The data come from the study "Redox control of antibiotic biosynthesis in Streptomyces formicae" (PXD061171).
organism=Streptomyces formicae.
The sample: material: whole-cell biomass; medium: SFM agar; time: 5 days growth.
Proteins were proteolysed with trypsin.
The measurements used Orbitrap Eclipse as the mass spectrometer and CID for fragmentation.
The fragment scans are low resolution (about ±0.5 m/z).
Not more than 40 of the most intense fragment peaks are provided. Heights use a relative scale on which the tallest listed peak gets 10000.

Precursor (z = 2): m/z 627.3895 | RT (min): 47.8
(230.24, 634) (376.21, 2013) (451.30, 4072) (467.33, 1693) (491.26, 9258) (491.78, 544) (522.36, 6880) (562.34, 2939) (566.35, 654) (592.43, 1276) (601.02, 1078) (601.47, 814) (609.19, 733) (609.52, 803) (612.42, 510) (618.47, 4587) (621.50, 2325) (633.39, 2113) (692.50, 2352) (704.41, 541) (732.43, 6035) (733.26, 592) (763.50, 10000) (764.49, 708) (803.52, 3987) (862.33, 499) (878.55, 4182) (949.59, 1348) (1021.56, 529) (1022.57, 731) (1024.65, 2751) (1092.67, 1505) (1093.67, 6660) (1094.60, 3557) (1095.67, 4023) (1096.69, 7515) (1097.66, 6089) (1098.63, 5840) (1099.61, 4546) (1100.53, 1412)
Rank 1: [TMTpro]-ADAAVAK[TMTpro], 99%
Mods: a TMTpro tag on the N-terminus and a TMTpro tag on K7
Chemical formula: C43[13C]14H98N10[15N]4O16
Calculated mass: 1252.7636 Da
Precursor mass error: +0.6 ppm
Explained intensity: 53%
Measured neutral mass: 1252.764 Da
Annotation: 451.30 (y1); 522.36 (y2); 621.50 (y3); 692.50 (y4); 763.50 (y5); 878.55 (y6); 376.21 (b1); 491.26 (b2); 562.34 (b3); 633.39 (b4); 732.43 (b5); 803.52 (b6); 704.41 (a5); 618.47 (parent-H2O 2+); 733.26 (b5 isotope); 764.49 (y5 isotope)